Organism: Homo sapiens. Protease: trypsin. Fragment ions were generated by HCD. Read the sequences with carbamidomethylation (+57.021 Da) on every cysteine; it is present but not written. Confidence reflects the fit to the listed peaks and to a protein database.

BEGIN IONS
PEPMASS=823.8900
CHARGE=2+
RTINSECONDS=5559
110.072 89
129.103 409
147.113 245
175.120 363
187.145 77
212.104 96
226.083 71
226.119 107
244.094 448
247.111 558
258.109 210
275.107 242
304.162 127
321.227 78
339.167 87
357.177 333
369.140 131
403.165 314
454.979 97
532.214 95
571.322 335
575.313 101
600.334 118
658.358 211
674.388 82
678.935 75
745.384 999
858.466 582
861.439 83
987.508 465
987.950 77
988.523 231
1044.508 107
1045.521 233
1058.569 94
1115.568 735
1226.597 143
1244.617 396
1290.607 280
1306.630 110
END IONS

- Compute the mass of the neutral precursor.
  Using (m/z − 1.00728) × 2, the mass is 1645.765 Da.

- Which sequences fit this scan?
  CLQ[+0.9840]EGAEISSPAVER
Conf.: 0.99

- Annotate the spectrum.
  [(175.120, "y1 +R"), (304.162, "y2 +E"), (571.322, "y5 +PAV"), (658.358, "y6 +S"), (745.384, "y7 +S"), (858.466, "y8 +I"), (987.508, "y9 +E"), (1115.568, "y11 +GA"), (1244.617, "y12 +E"), (403.165, "b3 +CLQ[+0.9840]"), (532.214, "b4 +E"), (1226.597, "y12-H2O"), (258.109, "int(EGA)")]

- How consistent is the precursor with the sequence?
  The expected m/z is 823.8882, making the error +2.2 ppm.